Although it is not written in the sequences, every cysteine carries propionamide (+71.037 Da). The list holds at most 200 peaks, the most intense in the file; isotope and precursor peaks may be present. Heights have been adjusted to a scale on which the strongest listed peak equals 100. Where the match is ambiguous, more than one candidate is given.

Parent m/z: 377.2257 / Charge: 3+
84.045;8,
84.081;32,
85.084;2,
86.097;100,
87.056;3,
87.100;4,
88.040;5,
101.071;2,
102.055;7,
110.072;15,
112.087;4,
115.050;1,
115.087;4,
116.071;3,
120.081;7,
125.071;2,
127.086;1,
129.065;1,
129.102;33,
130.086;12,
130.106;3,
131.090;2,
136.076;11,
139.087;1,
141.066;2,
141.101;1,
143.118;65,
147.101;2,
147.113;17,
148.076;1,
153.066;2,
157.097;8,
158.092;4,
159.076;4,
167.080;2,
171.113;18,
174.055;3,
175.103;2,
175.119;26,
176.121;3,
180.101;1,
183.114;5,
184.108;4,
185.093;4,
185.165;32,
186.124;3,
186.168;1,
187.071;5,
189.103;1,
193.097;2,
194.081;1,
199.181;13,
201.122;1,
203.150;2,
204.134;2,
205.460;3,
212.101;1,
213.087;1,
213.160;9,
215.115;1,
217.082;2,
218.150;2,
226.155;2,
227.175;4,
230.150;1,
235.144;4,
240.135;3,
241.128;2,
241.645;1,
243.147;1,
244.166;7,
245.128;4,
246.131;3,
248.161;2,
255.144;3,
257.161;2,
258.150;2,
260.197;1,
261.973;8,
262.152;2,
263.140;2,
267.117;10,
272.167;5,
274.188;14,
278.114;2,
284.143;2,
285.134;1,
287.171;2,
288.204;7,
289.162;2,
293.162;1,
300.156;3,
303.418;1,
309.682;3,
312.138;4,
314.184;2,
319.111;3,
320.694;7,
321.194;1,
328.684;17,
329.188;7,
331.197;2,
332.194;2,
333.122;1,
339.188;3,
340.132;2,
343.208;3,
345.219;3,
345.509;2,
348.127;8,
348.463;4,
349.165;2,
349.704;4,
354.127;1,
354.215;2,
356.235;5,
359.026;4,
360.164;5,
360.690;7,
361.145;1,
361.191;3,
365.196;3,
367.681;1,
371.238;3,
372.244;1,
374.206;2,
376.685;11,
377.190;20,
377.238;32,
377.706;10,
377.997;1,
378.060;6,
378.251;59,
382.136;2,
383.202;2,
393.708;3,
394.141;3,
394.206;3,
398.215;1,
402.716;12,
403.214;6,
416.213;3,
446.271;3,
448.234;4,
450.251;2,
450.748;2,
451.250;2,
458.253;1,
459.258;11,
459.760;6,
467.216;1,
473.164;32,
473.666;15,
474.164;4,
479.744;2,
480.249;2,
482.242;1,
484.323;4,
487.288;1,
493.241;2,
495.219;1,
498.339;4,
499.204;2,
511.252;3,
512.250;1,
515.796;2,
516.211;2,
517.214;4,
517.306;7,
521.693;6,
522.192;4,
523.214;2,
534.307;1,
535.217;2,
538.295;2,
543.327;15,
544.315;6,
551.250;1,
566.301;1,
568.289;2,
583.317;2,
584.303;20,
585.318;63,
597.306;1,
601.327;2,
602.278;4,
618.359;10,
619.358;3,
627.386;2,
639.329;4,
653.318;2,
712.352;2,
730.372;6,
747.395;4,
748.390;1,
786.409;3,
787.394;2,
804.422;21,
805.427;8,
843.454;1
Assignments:
  84.081 immonium K-17
  85.084 immonium K-17 isotope
  86.097 immonium L/I
  87.100 immonium L/I isotope
  88.040 immonium D
  112.087 immonium R-17
  158.092 y1-17
  175.119 y1
  176.121 y1 isotope
  185.165 a2
  186.168 a2 isotope
  213.160 b2
  245.128 y2-17
  262.152 y2
  300.156 LGQ[Deamidated] internal
  309.682 y5^2
  365.196 y6-18^2
  374.206 y6^2
  393.708 y7-18^2
  394.206 y7-17^2
  402.716 y7^2
  403.214 y7^2 isotope
  450.251 y8-18^2
  459.258 y8^2
  459.760 y8^2 isotope
  601.327 y5-17
  618.359 y5
  619.358 y5 isotope
  730.372 y6-17
  747.395 y6
  786.409 y7-18
  787.394 y7-17
  804.422 y7
  805.427 y7 isotope
Candidate: LVLGQ[Deamidated]KDLSR (confidence 80%)

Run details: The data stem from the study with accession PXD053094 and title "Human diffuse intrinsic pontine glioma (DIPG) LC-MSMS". Organism(s): Homo sapiens. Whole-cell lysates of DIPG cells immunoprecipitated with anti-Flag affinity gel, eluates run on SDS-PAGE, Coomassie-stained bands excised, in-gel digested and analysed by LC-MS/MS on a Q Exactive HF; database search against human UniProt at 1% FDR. Sample conditions: material: anti-Flag immunoprecipitate from whole-cell lysate; extract: Flag affinity pull-down, SDS-PAGE gel bands. The digest was prepared with trypsin. MS2 spectra: HCD, acquired on Q Exactive HF.